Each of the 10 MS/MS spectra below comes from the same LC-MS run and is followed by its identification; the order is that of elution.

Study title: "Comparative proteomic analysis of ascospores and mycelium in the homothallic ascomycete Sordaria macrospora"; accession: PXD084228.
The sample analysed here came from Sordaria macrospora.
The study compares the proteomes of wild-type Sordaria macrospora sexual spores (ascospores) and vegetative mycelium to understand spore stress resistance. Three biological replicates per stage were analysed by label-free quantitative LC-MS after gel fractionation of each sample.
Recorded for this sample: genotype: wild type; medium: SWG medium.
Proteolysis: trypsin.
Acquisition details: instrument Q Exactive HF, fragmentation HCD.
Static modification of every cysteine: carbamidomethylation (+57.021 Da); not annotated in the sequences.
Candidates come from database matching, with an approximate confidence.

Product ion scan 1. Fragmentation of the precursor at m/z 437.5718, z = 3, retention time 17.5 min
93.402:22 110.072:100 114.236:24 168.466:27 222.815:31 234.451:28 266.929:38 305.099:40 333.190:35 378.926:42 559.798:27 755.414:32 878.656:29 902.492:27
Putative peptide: LTGHFATHISAR 0.90
Calculated monoisotopic mass: 1309.6891 Da
Precursor error: +3.4 ppm
Intensity explained: 44%
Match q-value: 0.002
Marked peaks:
333.190,y3+
755.414,y7+
902.492,y8+
559.798,b11-H2O++
110.072,imm. H

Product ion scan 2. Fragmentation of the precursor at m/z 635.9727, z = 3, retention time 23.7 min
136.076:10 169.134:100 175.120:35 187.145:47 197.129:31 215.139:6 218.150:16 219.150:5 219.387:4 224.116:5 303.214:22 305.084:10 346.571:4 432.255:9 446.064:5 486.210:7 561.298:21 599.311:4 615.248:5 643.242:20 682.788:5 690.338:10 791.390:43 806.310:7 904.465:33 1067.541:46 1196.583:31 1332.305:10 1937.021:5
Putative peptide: PVFDNHEYLTEEEKR 0.99
Calculated monoisotopic mass: 1904.8905 Da
Precursor error: +3.0 ppm
Intensity explained: 80%
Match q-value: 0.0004
Marked peaks:
175.120,y1+
303.214,y2+
432.255,y3+
561.298,y4+
690.338,y5+
791.390,y6+
904.465,y7+
1067.541,y8+
1196.583,y9+
197.129,b2+
169.134,a2+
187.145,internal-LT-CO
215.139,internal-LT
136.076,imm. Y

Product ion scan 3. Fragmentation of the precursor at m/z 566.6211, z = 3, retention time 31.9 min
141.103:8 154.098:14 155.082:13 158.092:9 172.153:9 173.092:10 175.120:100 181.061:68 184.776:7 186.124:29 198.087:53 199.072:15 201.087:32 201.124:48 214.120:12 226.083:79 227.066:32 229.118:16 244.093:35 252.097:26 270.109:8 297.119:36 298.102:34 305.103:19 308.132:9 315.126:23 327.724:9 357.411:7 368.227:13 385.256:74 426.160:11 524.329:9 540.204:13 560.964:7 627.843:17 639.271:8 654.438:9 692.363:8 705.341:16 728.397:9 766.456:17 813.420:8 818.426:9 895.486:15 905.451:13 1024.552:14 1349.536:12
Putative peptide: QDAENVEEELRPLR 0.90
Calculated monoisotopic mass: 1696.8380 Da
Precursor error: +2.0 ppm
Intensity explained: 68%
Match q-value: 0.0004
Marked peaks:
175.120,y1+
385.256,y3+
654.438,y5+
327.724,y5++
627.843,y10++
692.363,y11++
244.093,b2+
315.126,b3+
158.092,y1-NH3+
368.227,y3-NH3+
524.329,y4-NH3+
766.456,y6-NH3+
895.486,y7-NH3+
1024.552,y8-NH3+
226.083,b2-H2O+
227.066,b2-NH3+
297.119,b3-H2O+
298.102,b3-NH3+
426.160,b4-H2O+
540.204,b5-H2O+
639.271,b6-H2O+
173.092,internal-AE-CO
186.124,internal-NV-CO
201.087,internal-AE
201.124,internal-VE-CO
214.120,internal-NV
229.118,internal-VE

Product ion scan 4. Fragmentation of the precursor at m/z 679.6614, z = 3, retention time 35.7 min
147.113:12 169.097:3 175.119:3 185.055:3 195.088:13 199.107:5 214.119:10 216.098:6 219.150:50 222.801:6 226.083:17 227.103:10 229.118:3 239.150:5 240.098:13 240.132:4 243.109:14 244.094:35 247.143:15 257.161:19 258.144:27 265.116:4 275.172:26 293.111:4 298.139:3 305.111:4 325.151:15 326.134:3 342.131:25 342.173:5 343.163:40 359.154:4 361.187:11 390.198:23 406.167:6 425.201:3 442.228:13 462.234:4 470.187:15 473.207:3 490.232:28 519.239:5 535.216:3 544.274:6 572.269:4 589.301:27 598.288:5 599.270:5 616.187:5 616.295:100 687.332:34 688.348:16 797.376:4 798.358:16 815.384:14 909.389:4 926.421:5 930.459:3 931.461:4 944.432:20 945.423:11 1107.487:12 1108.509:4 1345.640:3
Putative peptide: FVNEVVNQYEQAPEDQK 0.99
Calculated monoisotopic mass: 2035.9487 Da
Precursor error: +6.7 ppm
Intensity explained: 85%
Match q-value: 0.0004
Marked peaks:
147.113,y1+
275.172,y2+
390.198,y3+
519.239,y4+
616.295,y5+
687.332,y6+
815.384,y7+
944.432,y8+
1107.487,y9+
247.143,b2+
361.187,b3+
490.232,b4+
589.301,b5+
930.459,b8+
257.161,y2-H2O+
258.144,y2-NH3+
598.288,y5-H2O+
599.270,y5-NH3+
797.376,y7-H2O+
798.358,y7-NH3+
926.421,y8-H2O+
473.207,b4-NH3+
572.269,b5-NH3+
219.150,a2+
462.234,a4+
169.097,internal-AP
199.107,internal-PE-CO
214.119,internal-VN
216.098,internal-NE-CO
226.083,internal-NE-H2O
227.103,internal-PE
229.118,internal-EV
243.109,internal-NQ
244.094,internal-NE
265.116,internal-YE-CO
293.111,internal-YE
298.139,internal-APE
325.151,internal-VNE-H2O
342.131,internal-PED
343.163,internal-VNE
442.228,internal-VNEV
470.187,internal-PEDQ
535.216,internal-NQYE

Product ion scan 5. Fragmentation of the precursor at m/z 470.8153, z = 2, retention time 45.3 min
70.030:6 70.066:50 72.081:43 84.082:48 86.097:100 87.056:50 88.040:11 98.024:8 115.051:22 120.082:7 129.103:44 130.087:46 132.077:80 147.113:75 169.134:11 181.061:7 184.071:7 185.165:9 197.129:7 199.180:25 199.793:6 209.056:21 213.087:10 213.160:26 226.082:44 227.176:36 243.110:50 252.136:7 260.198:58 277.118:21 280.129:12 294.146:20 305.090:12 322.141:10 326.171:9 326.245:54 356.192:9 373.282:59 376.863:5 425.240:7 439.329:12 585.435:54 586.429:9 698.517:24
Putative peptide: NQILVLLK 0.99
Calculated monoisotopic mass: 939.6117 Da
Precursor error: +4.6 ppm
Intensity explained: 70%
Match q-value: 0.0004
Marked peaks:
147.113,y1+
260.198,y2+
373.282,y3+
585.435,y5+
698.517,y6+
243.110,b2+
356.192,b3+
129.103,y1-H2O+
130.087,y1-NH3+
226.082,b2-NH3+
87.056,a1+
185.165,internal-LV-CO
199.180,internal-IL-CO
213.160,internal-LV
227.176,internal-IL
326.245,internal-ILV
439.329,internal-ILVL
72.081,imm. V
84.082,imm. K-NH3
86.097,imm. L/I

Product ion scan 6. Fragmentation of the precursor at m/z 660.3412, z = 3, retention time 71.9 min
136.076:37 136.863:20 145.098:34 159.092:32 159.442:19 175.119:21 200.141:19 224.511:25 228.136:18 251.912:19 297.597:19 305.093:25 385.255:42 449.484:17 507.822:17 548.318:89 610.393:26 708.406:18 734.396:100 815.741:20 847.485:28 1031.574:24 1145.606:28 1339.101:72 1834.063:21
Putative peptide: ATASFNLENPSLWYPIR 0.90
Calculated monoisotopic mass: 1977.9949 Da
Precursor error: +3.5 ppm
Intensity explained: 57%
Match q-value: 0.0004
Marked peaks:
175.119,y1+
385.255,y3+
548.318,y4+
734.396,y5+
847.485,y6+
1031.574,y8+
1145.606,y9+
145.098,a2+
228.136,internal-NL
136.076,imm. Y
159.092,imm. W

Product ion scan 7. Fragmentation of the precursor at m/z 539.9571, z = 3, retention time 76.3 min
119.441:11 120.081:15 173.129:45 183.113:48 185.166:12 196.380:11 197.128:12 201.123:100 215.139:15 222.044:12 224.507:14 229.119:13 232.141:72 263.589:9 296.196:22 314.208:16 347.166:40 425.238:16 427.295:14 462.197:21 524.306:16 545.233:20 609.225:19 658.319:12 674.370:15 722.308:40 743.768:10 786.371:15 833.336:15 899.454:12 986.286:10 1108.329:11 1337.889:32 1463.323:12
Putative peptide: EVLTVLLQLM[+15.9949]DDGR 0.90
Calculated monoisotopic mass: 1616.8444 Da
Precursor error: +3.2 ppm
Intensity explained: 60%
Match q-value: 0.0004
Marked peaks:
232.141,y2+
347.166,y3+
462.197,y4+
609.225,y5+
722.308,y6+
229.119,b2+
545.233,y5-CH4SO+
658.319,y6-CH4SO+
786.371,y7-CH4SO+
833.336,y7-NH3+
899.454,y8-CH4SO+
425.238,b4-H2O+
524.306,b5-H2O+
201.123,a2+
314.208,a3+
197.128,internal-LT-H2O
215.139,internal-LT

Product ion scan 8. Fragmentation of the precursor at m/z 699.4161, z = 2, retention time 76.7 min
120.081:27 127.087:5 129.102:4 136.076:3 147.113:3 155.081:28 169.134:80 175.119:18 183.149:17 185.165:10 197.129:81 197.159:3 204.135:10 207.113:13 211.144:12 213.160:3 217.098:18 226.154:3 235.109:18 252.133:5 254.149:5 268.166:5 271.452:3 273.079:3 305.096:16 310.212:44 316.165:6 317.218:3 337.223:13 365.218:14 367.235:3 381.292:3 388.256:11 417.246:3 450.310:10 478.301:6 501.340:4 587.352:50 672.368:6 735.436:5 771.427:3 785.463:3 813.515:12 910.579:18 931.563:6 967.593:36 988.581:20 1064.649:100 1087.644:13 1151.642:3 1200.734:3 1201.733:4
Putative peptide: FSVPGPLLGILER 0.99
Calculated monoisotopic mass: 1396.8078 Da
Precursor error: +7.0 ppm
Intensity explained: 73%
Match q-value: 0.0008
Marked peaks:
175.119,y1+
417.246,y3+
587.352,y5+
813.515,y7+
910.579,y8+
967.593,y9+
1064.649,y10+
235.109,b2+
217.098,b2-H2O+
316.165,b3-H2O+
207.113,a2+
127.087,internal-PG-CO
155.081,internal-PG
169.134,internal-VP-CO
183.149,internal-PL-CO
197.129,internal-VP
211.144,internal-PL
252.133,internal-PGP
254.149,internal-VPG
268.166,internal-GPL
365.218,internal-PGPL
478.301,internal-PGPLL
120.081,imm. F

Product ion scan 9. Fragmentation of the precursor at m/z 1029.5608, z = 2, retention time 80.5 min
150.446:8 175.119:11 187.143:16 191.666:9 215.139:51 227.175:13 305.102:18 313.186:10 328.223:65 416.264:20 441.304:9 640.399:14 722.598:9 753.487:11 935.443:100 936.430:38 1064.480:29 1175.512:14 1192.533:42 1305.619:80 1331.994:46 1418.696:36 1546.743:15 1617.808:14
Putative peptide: TLLLAQILQEPCFDQLR 0.99
Calculated monoisotopic mass: 2057.0979 Da
Precursor error: +4.4 ppm
Intensity explained: 81%
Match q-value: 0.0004
Marked peaks:
175.119,y1+
416.264,y3+
935.443,y7+
1064.480,y8+
1192.533,y9+
1305.619,y10+
1418.696,y11+
1546.743,y12+
1617.808,y13+
215.139,b2+
328.223,b3+
441.304,b4+
640.399,b6+
753.487,b7+
1175.512,y9-NH3+
187.143,a2+
227.175,internal-LL
313.186,internal-LAQ

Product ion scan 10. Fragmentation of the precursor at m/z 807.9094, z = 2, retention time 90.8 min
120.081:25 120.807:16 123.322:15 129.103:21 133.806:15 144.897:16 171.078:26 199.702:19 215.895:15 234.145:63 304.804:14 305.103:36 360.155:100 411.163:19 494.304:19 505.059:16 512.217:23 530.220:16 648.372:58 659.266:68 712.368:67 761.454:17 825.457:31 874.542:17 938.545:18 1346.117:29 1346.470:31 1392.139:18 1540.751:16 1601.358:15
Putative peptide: [-17.0265]-QFTSTELIAM[+15.9949]FLSK 0.90
Calculated monoisotopic mass: 1613.8011 Da
Precursor error: +1.9 ppm
Intensity explained: 61%
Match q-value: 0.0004
Marked peaks:
234.145,y2+
494.304,y4+
712.368,y6+
825.457,y7+
938.545,y8+
360.155,b3+
129.103,y1-H2O+
648.372,y6-CH4SO+
761.454,y7-CH4SO+
874.542,y8-CH4SO+
530.220,b5-H2O+
659.266,b6-H2O+
120.081,imm. F